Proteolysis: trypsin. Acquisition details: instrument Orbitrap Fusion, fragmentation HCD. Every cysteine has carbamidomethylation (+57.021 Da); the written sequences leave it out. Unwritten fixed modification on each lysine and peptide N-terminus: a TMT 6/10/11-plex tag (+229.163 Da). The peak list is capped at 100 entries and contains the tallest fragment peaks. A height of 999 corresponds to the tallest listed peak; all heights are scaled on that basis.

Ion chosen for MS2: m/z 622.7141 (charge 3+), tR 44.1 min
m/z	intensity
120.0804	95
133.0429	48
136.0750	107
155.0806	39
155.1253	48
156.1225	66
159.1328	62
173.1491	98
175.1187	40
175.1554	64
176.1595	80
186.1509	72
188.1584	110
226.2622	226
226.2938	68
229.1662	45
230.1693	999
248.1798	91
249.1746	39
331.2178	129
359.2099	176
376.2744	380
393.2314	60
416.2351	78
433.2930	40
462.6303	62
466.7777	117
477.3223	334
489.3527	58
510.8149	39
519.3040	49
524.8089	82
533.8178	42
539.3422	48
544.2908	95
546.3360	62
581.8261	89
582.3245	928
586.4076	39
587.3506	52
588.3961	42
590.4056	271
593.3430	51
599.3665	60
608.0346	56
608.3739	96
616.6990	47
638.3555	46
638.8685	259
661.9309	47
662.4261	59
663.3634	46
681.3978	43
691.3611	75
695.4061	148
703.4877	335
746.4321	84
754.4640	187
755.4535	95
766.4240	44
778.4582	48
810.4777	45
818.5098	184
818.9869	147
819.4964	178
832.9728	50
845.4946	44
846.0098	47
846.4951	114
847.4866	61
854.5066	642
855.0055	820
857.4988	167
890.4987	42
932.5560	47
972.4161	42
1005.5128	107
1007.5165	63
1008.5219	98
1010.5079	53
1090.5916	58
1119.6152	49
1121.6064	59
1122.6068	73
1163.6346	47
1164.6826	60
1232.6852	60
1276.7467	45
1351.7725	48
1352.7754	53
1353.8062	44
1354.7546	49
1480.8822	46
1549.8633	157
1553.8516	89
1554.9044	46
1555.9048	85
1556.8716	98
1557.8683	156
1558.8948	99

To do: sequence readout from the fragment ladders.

Taking the precursor at m/z 622.7141 with its charge of 3+, we get a neutral mass of 1865.120 Da.

y ladder from the C-terminus, baseline water + proton = 19.018:
y1 376.2744: +357.2566 = K(+229.16)
y2 477.3223: +101.0479 = T
y3 590.4056: +113.0833 = L/I
y4 703.4877: +113.0821 = L/I
y5 818.5098: +115.0221 = D
Subtracting the last y ion from MH+: 1047.62 = unidentified residues

b ions: N-terminus first, starting mass one proton (1.007):
b1 359.2099: +358.2026 = E with the terminal +229.16
b2 416.2351: +57.0252 = G
b3 544.2908: +128.0557 = Q
b4 691.3611: +147.0703 = F
b6 1163.6346: +472.2735 = a gap, perhaps D + K(+229.16)

From b 691.3611, y 818.5098 and the neutral mass: 357.26 = K(+229.16)

This spectrum was matched to EGQFKDIITK, which has a computed mass of 1865.123 Da. Note that the steps do not separate L from I.

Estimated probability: 0.99
Fragment annotation: y1 at 376.2744 | y2 at 477.3223 | y3 at 590.4056 | y4 at 703.4877 | y5 at 818.5098 | y6^2 at 588.3961 | y7^2 at 661.9309 | y9^2 at 754.4640 | b1 at 359.2099 | b2 at 416.2351 | b3 at 544.2908 | b4 at 691.3611 | b5^2 at 524.8089 | b6 at 1163.6346 | b6^2 at 582.3245 | b7 at 1276.7467 | b7^2 at 638.8685 | b8^2 at 695.4061 | a1 at 331.2178 | a4 at 663.3634 | imm(F) at 120.0804 | tag ion at 230.1693